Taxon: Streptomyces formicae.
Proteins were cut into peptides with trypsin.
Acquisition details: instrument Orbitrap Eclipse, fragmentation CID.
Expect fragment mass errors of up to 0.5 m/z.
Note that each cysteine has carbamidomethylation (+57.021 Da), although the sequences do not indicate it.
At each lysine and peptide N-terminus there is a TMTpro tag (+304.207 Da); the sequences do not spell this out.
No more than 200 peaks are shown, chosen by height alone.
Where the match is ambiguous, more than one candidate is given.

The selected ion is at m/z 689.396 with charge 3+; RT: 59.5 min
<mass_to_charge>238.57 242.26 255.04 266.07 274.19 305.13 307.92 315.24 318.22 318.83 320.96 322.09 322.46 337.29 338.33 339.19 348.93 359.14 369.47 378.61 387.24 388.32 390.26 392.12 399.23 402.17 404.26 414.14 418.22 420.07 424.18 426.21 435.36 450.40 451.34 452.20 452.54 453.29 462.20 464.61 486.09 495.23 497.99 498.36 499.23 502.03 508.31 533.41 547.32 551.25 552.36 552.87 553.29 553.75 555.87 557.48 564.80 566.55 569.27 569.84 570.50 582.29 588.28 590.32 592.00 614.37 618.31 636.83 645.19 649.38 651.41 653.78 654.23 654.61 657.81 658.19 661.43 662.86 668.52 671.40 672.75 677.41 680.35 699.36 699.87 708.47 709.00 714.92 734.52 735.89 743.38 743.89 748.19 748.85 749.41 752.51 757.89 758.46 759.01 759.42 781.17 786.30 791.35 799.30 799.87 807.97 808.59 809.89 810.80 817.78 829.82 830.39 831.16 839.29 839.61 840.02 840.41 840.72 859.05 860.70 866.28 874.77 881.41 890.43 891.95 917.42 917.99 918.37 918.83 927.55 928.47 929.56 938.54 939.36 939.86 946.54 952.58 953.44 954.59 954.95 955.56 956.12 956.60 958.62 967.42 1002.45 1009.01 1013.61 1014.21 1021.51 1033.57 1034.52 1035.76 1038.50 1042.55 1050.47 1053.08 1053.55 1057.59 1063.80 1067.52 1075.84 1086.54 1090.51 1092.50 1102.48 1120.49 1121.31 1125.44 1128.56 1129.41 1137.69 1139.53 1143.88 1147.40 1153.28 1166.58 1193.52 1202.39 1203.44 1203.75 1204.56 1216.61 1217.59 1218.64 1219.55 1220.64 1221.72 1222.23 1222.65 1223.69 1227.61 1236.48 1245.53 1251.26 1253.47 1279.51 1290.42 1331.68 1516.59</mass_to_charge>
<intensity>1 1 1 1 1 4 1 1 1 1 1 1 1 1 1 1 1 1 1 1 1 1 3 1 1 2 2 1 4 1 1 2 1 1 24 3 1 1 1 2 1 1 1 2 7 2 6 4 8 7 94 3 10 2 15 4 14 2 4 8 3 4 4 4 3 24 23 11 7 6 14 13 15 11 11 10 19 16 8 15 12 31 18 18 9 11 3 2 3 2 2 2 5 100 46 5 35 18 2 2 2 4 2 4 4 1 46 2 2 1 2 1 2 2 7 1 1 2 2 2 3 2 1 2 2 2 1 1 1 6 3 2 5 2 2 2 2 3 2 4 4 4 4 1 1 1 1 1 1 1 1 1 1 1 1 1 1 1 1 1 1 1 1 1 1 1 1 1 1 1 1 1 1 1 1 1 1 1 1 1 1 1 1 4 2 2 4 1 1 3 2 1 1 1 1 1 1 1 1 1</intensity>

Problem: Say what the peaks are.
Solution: 451.34: y1 +K; 552.36: y2 +T; 651.41: y3 +V; 752.51: y4 +T; 839.61: y5 +S; 938.54: y6 +V; 748.85: y12^2+; 508.31: b8^2+; 564.80: b9^2+ +I; 614.37: b10^2+ +V; 657.81: b11^2+ +S; 708.47: b12^2+ +T; 757.89: b13^2+ +V; 808.59: b14^2+ +T; 734.52: y4-H2O; 555.87: b9-H2O^2+; 699.36: b12-H2O^2+; 452.20: y1 isotope; 939.36: y6 isotope

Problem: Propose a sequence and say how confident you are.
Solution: HAGDATGTIVSTVTK
P(correct): 0.99

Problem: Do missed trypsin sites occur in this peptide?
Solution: No site was missed.

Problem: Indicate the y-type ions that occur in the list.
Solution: y1, y2, y3, y4, y5, y6 and y12.

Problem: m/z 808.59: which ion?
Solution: That's b14^2+ at m/z 808.59, in other words the first 14 residues (HAGDATGTIVSTVT), charge 2+.

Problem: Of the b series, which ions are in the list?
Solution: b8, b9, b10, b11, b12, b13 and b14.